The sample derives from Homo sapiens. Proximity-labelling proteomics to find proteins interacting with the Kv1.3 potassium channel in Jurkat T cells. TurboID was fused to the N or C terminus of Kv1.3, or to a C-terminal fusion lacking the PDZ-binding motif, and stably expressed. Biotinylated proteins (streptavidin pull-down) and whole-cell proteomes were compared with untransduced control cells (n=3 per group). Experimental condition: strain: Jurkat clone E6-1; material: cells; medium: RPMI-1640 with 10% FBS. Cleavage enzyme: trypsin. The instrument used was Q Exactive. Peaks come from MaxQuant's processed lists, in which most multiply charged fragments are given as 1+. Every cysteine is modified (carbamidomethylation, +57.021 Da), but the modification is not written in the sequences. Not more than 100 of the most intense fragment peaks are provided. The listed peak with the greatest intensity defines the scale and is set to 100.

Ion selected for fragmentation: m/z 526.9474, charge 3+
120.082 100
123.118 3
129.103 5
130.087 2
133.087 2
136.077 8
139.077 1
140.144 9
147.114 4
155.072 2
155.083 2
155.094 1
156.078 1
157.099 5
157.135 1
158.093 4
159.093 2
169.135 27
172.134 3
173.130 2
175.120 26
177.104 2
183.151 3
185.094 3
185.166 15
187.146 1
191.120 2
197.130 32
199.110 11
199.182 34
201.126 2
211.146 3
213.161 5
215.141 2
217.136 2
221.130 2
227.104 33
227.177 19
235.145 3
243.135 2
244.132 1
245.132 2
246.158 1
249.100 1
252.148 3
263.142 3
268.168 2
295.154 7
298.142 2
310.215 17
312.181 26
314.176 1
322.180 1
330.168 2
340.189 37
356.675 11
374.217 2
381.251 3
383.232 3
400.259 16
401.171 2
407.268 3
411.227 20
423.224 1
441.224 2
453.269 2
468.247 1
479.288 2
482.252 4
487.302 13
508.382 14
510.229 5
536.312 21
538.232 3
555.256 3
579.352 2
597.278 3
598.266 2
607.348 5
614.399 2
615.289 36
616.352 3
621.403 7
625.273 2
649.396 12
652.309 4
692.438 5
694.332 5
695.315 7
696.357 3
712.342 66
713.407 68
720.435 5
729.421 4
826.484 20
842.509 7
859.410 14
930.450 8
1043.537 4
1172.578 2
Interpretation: PVLPELAFPSSEHR
Estimated probability: 99%
Next best: -
Modifications: none
Calculated monoisotopic mass: 1577.8202 Da
Precursor mass error: +0.1 ppm
Explained intensity: 65%
Backbone bonds with an ion: 11 of 13
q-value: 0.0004
Assignments: 120.082: immonium F, 157.099: PS-CO internal, 158.093: y1-NH3, 169.135: a2, 175.120: y1, 183.151: LP-CO internal, 185.094: PS internal, 185.166: VL-CO internal, 197.130: b2, 199.110: PE-CO internal, 211.146: LP internal, 213.161: VL internal, 215.141: EL-CO internal, 217.136: FP-CO internal, 227.104: PE internal, 243.135: EL internal, 245.132: FP internal, 295.154: y2-NH3, 310.215: b3, 312.181: y2, 314.176: ELA internal, 322.180: LPE-H2O internal, 340.189: LPE internal, 356.675: y6++, 401.171: PSSE internal, 407.268: b4, 411.227: PELA internal, 441.224: y3, 536.312: b5, 538.232: PSSEH internal, 597.278: y5-H2O, 598.266: y5-NH3, 615.289: y5, 621.403: a6, 649.396: b6, 692.438: a7, 694.332: y6-H2O, 695.315: y6-NH3, 712.342: y6, 720.435: b7, 859.410: y7, 930.450: y8, 1043.537: y9, 1172.578: y10